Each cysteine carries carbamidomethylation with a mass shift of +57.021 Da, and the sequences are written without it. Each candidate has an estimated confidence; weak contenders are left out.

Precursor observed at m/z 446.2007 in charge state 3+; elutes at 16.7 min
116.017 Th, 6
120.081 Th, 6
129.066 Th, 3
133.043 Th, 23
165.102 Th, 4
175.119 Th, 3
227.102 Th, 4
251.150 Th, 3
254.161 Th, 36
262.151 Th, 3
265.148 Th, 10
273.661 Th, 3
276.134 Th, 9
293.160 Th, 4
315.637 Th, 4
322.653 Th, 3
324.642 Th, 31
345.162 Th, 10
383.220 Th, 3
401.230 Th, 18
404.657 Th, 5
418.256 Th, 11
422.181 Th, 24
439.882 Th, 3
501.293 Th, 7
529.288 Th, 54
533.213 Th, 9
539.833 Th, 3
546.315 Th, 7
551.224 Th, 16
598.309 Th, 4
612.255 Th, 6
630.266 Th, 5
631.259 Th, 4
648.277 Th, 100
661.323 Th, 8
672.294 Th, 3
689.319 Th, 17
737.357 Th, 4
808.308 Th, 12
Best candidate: RPFQCPECSR [99%]
Molecular formula: C54H85N19O17S2 | Theoretical neutral mass: 1335.5812 Da | Explained intensity: 86% | Bond coverage: 8 of 9 | Precursor neutral mass: 1335.580 Da | Order taken from the database: R1-P2
Labelled peaks: y5 at 648.277, b4 at 529.288, b2 at 254.161, y5(2+) at 324.642, y3 at 422.181, imm(C(cam)) at 133.043, b3 at 401.230, b5 at 689.319, y4 at 551.224, y6 at 808.308, b4(2+) at 265.148, b5(2+) at 345.162, internal FQ at 276.134, y4-18 at 533.213, a5 at 661.323, a4 at 501.293, imm(F) at 120.081, y6(2+) at 404.657, y5-18 at 630.266, y5-18(2+) at 315.637, internal PE at 227.102, y2 at 262.151, y1 at 175.119, b3-18 at 383.220, b5-17 at 672.294

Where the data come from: Fragmentation technique: HCD. The peptides are synthetic standards.